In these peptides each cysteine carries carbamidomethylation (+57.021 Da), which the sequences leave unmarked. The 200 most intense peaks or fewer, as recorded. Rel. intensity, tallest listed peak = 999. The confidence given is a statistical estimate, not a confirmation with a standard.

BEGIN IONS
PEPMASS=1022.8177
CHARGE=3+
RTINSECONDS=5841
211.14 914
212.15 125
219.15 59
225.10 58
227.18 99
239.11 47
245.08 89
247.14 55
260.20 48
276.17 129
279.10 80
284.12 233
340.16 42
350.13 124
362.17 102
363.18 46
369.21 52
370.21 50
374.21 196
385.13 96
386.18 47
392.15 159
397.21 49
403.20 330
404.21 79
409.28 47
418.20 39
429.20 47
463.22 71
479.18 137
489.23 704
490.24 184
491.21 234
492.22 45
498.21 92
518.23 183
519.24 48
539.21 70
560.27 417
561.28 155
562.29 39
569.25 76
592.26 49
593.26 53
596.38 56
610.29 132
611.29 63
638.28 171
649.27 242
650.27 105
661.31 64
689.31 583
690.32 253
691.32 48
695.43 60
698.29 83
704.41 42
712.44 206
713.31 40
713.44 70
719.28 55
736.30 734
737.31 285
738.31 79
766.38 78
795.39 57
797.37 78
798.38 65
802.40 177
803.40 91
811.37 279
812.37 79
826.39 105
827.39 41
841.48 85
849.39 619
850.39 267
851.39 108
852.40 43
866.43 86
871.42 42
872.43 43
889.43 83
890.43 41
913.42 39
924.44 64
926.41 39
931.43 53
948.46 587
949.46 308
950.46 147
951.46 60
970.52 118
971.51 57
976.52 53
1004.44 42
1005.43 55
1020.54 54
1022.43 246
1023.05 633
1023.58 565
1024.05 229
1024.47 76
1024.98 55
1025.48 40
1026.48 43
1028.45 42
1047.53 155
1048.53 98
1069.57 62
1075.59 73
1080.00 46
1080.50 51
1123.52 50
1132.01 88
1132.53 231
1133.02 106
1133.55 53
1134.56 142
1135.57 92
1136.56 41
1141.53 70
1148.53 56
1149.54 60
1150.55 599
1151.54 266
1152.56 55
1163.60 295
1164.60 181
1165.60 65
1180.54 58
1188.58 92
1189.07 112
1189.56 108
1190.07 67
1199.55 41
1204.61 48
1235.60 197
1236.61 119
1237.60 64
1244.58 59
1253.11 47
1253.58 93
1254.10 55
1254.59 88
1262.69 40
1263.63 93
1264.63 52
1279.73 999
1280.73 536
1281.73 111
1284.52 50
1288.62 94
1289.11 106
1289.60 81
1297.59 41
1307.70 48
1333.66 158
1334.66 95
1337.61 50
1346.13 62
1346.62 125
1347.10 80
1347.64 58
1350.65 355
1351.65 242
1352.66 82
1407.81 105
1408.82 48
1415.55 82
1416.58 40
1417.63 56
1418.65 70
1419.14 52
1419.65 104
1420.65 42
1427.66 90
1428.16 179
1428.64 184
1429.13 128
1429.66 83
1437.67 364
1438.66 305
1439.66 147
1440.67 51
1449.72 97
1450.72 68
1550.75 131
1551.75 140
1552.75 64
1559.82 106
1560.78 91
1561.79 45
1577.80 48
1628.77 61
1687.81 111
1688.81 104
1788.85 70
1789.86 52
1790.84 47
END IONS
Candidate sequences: unassigned

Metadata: The sample comes from Homo sapiens. Recorded for this sample: material: wound fluid; clinical group: fingertip amputation wound; treatment: silicone finger cap. Enzyme used for proteolysis: trypsin. What were the spectra measured on? Q Exactive HF.